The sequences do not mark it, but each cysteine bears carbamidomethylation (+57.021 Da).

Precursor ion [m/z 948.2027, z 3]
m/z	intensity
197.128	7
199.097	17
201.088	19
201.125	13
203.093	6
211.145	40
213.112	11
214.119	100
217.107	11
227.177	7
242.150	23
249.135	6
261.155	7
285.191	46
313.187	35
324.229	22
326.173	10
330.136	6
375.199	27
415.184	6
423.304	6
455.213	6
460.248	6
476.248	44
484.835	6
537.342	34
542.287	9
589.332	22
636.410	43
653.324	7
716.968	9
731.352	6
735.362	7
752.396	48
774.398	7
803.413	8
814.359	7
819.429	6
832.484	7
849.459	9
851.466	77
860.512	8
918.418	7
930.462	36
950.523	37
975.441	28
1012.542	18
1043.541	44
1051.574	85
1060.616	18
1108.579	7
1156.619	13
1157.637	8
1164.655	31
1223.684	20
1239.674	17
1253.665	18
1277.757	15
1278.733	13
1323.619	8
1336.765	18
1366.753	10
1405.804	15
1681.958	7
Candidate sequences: {"AAAVPLIPEVEAYLQLLTVVYLTNNK": "99%"}
Formula: C133H216N30O38 | Calculated monoisotopic mass: 2841.5892 Da | Bond coverage: 14 of 25 | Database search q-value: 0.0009 | From protein: 26S proteasome non-ATPase regulatory subunit 3 (psmd3, Q6NYV1) | Protein's organism: Danio rerio | Observed mass: 2841.586 Da | Residues whose order the peaks leave open: P5-I7, P8-A12, Y13-L14, T18-V19, N25-K26
Peak labels:
b3: 214.119
y9: 1051.574
y7: 851.466
y6: 752.396
a4: 285.191
y4: 476.248
b7: 636.410
int PL: 211.145
b4: 313.187
y10: 1164.655
y3: 375.199
int LQ: 242.150
int PLI: 324.229
y5: 589.332
int EA: 201.088
y11: 1277.757
y12: 1405.804
int TV: 201.125
int PEV: 326.173
y2: 261.155
y14-H2O^2: 832.484
y6-NH3: 735.362
int LI: 227.177
y14: 1681.958
int VP: 197.128
int PEVE: 455.213

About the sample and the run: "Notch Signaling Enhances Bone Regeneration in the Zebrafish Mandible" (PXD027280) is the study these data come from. The specimen is from Danio rerio. Experimental condition: material: regenerating mandible tissue. Protease: trypsin. The instrument in this experiment was Q Exactive HF. The peak lists were processed by MaxQuant, which moves fragments of known charge to their 1+ m/z.